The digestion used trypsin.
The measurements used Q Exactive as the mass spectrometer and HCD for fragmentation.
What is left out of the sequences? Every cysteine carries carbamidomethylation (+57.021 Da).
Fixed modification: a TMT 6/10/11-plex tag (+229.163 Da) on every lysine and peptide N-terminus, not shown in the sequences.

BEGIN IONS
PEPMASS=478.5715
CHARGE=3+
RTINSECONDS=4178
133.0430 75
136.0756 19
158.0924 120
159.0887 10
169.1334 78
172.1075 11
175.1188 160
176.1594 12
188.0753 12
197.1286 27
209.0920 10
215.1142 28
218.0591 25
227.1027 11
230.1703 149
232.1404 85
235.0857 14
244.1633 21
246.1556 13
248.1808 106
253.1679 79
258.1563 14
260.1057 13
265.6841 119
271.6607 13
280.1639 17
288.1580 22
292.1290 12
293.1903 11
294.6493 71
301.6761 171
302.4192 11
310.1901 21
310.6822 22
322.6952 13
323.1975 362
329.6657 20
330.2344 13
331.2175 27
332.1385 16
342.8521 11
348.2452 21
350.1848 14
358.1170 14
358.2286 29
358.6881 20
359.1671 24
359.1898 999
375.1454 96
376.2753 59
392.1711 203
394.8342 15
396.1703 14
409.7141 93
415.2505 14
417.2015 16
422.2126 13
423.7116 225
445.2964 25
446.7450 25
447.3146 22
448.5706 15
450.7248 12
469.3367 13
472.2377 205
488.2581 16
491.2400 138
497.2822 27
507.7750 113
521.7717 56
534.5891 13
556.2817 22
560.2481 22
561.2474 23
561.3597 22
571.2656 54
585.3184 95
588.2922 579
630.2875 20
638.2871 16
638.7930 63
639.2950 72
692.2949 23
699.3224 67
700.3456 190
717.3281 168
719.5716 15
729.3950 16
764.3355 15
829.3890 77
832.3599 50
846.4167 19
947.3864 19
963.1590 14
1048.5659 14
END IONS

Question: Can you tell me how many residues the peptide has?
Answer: 10 residues long.

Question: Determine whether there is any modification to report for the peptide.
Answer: No.

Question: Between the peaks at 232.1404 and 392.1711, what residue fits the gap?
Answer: It works out to 160.0307, which fits cysteine (C) with carbamidomethylation (residue mass 160.0306).

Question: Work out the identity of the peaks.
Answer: C(cam) immonium = 133.0430, y1-NH3+ = 158.0924, PV-CO internal = 169.1334, y1+ = 175.1188, y3-NH3++ = 188.0753, PV internal = 197.1286, EP-H2O internal = 209.0920, y2-NH3+ = 215.1142, CG internal = 218.0591, EP internal = 227.1027, tag ion = 230.1703, y2+ = 232.1404, b2++ = 244.1633, VC internal = 260.1057, y5++ = 294.6493, b3++ = 301.6761, b1+ = 331.2175, b4-H2O++ = 350.1848, y6++ = 359.1671, b4++ = 359.1898, y3-NH3+ = 375.1454, y3+ = 392.1711, b5++ = 423.7116, b6++ = 472.2377, y4+ = 491.2400, b7++ = 521.7717, y5-NH3+ = 571.2656, b3-NH3+ = 585.3184, y5+ = 588.2922, y6-H2O+ = 699.3224, b4-NH3+ = 700.3456, y6+ = 717.3281, b5-NH3+ = 829.3890, y7+ = 832.3599, b5+ = 846.4167, y8+ = 947.3864

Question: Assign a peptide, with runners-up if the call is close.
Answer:
1. TRDDEPVCGR: 0.99